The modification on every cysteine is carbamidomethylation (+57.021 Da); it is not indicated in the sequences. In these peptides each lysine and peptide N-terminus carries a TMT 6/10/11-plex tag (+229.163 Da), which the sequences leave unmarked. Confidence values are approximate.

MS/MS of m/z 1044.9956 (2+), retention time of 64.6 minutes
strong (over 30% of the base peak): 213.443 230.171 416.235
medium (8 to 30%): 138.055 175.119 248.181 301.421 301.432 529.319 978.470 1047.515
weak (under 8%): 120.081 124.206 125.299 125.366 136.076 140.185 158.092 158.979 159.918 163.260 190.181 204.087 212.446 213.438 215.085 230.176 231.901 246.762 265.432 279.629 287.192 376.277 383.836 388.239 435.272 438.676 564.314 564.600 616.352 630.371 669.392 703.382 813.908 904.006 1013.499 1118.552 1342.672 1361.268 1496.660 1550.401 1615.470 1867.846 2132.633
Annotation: 175.119 (y1 +R), 435.272 (y3 +IF), 564.314 (y4 +E), 287.192 (b1 +G), 416.235 (b2 +E), 529.319 (b3 +I), 616.352 (b4 +S), 703.382 (b5 +S), 1047.515 (b8 +TQD), 1118.552 (b9 +A), 158.092 (y1-NH3), 978.470 (y8-CH4SO), 1496.660 (y13-CH4SO), 388.239 (a2), 120.081 (Imm-F), 230.171 (intact tag)
First choice: GEISSTQDAM[Oxidation]MEEIFR, tentative / GEISSTQDAMM[Oxidation]EEIFR, tentative

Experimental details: The biological material was derived from Mus musculus. Insoluble proteome of hippocampus from 12-month-old wild-type and N40K transgenic mice (splicing-related Alzheimer's disease model) was profiled to find protein changes in insoluble fractions. Samples were TMT-multiplexed and fractionated by basic pH reverse-phase chromatography before LC-MS/MS. The sample: run type: fraction series; material: hippocampus; time: 12 months of age; extract: RIPA-insoluble fraction (8 M urea, 2% SDS); tmt mix: wild type and N40K transgenic; fraction: 33. The proteins were cleaved with trypsin. For these measurements the instrument was Q Exactive HF and fragmentation was done by HCD.